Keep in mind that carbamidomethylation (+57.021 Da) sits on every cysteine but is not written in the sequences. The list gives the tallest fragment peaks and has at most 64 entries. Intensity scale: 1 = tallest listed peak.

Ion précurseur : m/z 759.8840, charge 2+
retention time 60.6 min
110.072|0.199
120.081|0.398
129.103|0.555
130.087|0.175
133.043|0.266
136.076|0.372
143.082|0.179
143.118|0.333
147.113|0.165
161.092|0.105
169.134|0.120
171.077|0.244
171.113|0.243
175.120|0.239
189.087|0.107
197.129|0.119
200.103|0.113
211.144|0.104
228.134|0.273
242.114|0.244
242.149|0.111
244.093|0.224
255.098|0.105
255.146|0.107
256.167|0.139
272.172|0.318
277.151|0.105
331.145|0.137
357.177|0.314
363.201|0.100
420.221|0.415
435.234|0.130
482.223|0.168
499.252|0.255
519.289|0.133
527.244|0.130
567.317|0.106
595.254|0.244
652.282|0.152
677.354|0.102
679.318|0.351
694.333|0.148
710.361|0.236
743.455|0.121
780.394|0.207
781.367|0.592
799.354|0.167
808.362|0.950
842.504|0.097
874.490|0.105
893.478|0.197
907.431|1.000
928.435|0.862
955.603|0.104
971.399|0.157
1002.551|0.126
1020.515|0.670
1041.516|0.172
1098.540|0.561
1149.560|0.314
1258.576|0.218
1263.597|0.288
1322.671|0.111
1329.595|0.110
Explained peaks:
Imm-C(cam) 133.043
b2 143.082
y1 175.120
b3 256.167
internal-LNE 357.177
y3 363.201
y4 420.221
b5-NH3 482.223
b5 499.252
y5 519.289
y6 679.318
y7 808.362
y8 907.431
y9 1020.515
y10 1149.560
y11 1263.597
Sequences that fit:
1. AALNELVECVGSTR [firm]
Modified residues: only the fixed ones
Calculated mass: 1517.7508 Da
Intensity explained: 36%
Protein match: Serine/threonine-protein phosphatase 2A 56 kDa regulatory subunit beta isoform (PPP2R5B, Q15173)
Residues: 105-118
Measured neutral mass: 1517.753 Da

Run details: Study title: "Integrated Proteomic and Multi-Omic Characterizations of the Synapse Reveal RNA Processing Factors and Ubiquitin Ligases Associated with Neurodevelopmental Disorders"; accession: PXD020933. The study's record names Homo sapiens and Mus musculus. Sample details: strain: hiPSC-derived induced neurons; material: induced neurons; time: 3 weeks; extract: postsynaptic density fraction. Cleaved with trypsin. Fragmentation by HCD; spectra measured on Q Exactive.